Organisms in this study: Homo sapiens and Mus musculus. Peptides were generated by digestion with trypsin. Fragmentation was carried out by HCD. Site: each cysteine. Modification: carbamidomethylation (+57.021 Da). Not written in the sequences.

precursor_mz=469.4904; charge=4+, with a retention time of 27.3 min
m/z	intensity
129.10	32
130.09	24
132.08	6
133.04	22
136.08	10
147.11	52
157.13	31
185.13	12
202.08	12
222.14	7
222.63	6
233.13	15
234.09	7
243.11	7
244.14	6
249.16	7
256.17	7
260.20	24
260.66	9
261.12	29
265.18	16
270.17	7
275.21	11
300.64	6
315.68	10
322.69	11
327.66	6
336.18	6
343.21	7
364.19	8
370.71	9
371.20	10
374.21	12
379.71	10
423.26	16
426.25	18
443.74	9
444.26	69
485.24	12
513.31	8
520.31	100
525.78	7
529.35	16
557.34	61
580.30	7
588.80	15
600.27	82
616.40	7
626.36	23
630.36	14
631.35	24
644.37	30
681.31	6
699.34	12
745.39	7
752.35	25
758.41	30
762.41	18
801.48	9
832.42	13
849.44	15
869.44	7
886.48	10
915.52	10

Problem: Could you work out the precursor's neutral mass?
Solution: First m/z − 1.00728, then × 4: 1873.932 Da.

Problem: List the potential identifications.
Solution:
1. DRVNDVCTNGQDLIKK (0.99)

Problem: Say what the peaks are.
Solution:
y(1)	147.11
y(2)	275.21
y(5)	616.40
y(7)	801.48
y(8)	915.52
y(10)++	588.80
b(3)	371.20
b(4)	485.24
b(5)	600.27
b(5)++	300.64
b(6)	699.34
y(1)-H2O	129.10
y(1)-NH3	130.09
y(10)-NH3++	580.30
a(2)	244.14
a(3)	343.21
imm(C(cam))	133.04
Probably mixed in: SRVTLSNQPYIK (3+), giving y(2) 260.20, y(3) 423.26, b(4) 444.26, y(4) 520.31, b(5) 557.34, b(6) 644.37, b(7) 758.41, y(6) 762.41, y(7) 849.44, b(8) 886.48